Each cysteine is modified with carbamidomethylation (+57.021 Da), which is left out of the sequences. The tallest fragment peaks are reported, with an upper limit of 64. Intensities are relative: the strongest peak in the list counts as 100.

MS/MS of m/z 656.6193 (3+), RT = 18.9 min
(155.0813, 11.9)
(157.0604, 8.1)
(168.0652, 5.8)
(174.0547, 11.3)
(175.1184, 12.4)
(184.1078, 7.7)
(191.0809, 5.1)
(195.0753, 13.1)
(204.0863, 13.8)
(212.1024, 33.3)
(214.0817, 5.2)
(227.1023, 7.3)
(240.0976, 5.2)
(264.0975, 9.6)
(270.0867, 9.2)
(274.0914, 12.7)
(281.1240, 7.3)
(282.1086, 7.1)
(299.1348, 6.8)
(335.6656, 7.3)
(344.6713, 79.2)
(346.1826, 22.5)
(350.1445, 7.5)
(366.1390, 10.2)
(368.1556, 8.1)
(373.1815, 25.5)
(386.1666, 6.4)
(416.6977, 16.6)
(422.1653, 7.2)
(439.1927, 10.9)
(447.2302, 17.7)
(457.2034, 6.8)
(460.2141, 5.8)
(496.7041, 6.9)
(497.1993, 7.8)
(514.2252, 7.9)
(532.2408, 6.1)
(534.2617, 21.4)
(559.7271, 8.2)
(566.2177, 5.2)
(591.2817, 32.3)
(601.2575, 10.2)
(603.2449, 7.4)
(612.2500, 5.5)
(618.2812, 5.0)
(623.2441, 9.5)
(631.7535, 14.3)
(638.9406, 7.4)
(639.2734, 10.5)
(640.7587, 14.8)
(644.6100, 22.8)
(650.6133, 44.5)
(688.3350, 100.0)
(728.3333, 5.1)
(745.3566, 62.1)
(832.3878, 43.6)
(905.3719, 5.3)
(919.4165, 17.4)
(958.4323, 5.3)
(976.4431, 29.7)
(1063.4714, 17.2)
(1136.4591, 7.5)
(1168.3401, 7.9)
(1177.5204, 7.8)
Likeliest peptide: NPSSAGSW[+3.9949]NSGSSGPGSTGNR
Confidence in the match: 90%
Also possible: none close
PTMs: oxidation to kynurenine on W8 | Elemental formula: C76H118N28O34 | Calculated monoisotopic mass: 1966.8365 Da | Share of listed intensity explained: 75% | Stretches of unproven order: N1-P2, G19-N20
Matched peaks:
- y7, 688.3350
- y7++, 344.6713
- y8, 745.3566
- p-H2O+++, 650.6133
- y9, 832.3878
- b2, 212.1024
- y6, 591.2817
- y11, 976.4431
- y8++, 373.1815
- y3, 346.1826
- y5, 534.2617
- y4, 447.2302
- y10, 919.4165
- y12, 1063.4714
- y9++, 416.6977
- b2-NH3, 195.0753
- y1, 175.1184
- int GP, 155.0813
- b5-H2O, 439.1927
- b7, 601.2575
- b4-H2O, 368.1556
- b6, 514.2252
- b6-NH3, 497.1993
- y13, 1177.5204
- a2, 184.1078
- b12, 1136.4591
- y7-H2O++, 335.6656
- b3-H2O, 281.1240
- b3-NH3, 282.1086
- b5, 457.2034
- b3, 299.1348
- b4, 386.1666
- y12++, 532.2408
- y10++, 460.2141
- y11-H2O, 958.4323
- b9, 905.3719
- y8-NH3, 728.3333

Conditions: The digestion used trypsin. Which fragmentation method? HCD.